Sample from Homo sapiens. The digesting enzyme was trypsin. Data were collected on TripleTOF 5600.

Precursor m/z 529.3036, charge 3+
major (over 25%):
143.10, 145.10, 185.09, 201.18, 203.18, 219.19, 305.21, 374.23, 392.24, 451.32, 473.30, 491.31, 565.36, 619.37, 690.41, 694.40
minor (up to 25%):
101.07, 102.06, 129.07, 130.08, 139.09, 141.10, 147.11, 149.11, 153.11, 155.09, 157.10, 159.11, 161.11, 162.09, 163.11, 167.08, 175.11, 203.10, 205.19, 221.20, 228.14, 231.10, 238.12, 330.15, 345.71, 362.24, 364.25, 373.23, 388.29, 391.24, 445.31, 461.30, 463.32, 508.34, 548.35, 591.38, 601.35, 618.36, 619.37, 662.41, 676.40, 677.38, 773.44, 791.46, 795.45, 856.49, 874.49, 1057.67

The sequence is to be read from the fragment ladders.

Neutral precursor mass: 1584.889 Da, from m/z 529.3036 at charge 3+.

y ladder, read from the C-terminal end, beginning with water plus a proton (19.018):
y1 451.32: +432.30 = K(+304.21)
y2 565.36: +114.04 = N
y3 694.40: +129.04 = E
y4 795.45: +101.05 = T
From the final y ion to the whole peptide (MH+): 790.45 = a gap, left open

Stepping through the b ions from the N-terminus, beginning from a proton (1.007):
b1 392.24: +391.23 = S with the terminal +304.21
b2 491.31: +99.07 = V
b3 619.37: +128.06 = Q
b4 690.41: +71.04 = A
b5 791.46: +101.05 = T

[+304.2054]-SVQATTENK[+304.2054] matches; calculated mass 1584.893 Da.

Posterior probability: 99%
Ion assignments:
* 185.09 = internal TT-H2O
* 203.10 = internal TT
* 228.14 = internal VQ
* 231.10 = internal TE
* 305.21 = intact tag
* 364.25 = a1
* 392.24 = b1
* 451.32 = y1
* 463.32 = a2
* 473.30 = b2-H2O
* 491.31 = b2
* 565.36 = y2
* 591.38 = a3
* 619.37 = b3
* 662.41 = a4
* 676.40 = y3-H2O
* 677.38 = y3-NH3
* 690.41 = b4
* 694.40 = y3
* 773.44 = b5-H2O
* 791.46 = b5
* 795.45 = y4
* 874.49 = b6-H2O